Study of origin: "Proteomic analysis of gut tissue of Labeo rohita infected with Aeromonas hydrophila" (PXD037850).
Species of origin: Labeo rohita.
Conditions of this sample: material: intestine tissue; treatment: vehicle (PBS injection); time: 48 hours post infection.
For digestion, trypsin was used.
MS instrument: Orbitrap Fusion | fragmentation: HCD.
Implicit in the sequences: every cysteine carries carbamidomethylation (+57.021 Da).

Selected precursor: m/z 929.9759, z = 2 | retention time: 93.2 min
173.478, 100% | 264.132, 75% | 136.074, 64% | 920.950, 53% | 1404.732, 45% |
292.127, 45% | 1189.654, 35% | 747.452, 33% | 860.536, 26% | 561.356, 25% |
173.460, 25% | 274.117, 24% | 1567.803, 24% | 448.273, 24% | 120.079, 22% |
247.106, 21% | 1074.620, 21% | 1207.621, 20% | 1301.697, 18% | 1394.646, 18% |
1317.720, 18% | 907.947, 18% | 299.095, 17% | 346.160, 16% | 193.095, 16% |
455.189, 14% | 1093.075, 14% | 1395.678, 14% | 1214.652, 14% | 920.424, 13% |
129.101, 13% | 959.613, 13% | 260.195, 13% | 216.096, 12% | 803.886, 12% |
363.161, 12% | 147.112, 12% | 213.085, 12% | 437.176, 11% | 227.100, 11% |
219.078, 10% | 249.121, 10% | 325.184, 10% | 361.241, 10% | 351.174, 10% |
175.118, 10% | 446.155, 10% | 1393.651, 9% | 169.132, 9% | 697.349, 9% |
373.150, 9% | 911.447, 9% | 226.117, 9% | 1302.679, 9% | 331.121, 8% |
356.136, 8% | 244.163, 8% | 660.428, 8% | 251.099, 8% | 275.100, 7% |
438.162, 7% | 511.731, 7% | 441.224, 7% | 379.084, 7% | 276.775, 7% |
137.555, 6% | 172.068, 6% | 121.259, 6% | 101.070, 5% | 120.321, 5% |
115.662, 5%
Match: QYYSQDDVLSVISTLK (confident, 99%)
Chemical formula: C83H131N19O29; Calculated monoisotopic mass: 1857.9360 Da; Precursor error: +0.7 ppm; Bonds covered: 14 of 15; Precursor neutral mass: 1857.937 Da; Order taken from the database: Q1-Y2
Fragment annotation: {"264.132": "a(2)", "136.074": "imm. Y", "920.950": "parent-H2O(2+)", "1404.732": "y(13)", "292.127": "b(2)", "1189.654": "y(11)", "747.452": "y(7)", "860.536": "y(8)", "561.356": "y(5)", "274.117": "b(2)-H2O", "1567.803": "y(14)", "448.273": "y(4)", "1074.620": "y(10)", "1394.646": "b(12)-NH3", "1317.720": "y(12)", "455.189": "b(3)", "129.101": "y(1)-H2O", "959.613": "y(9)", "260.195": "y(2)", "216.096": "SQ internal", "147.112": "y(1)", "437.176": "b(3)-H2O", "361.241": "y(3)", "1393.651": "b(12)-H2O", "331.121": "SQD internal", "660.428": "y(6)", "251.099": "YS internal", "275.100": "b(2)-NH3", "438.162": "b(3)-NH3", "101.070": "a(1)"}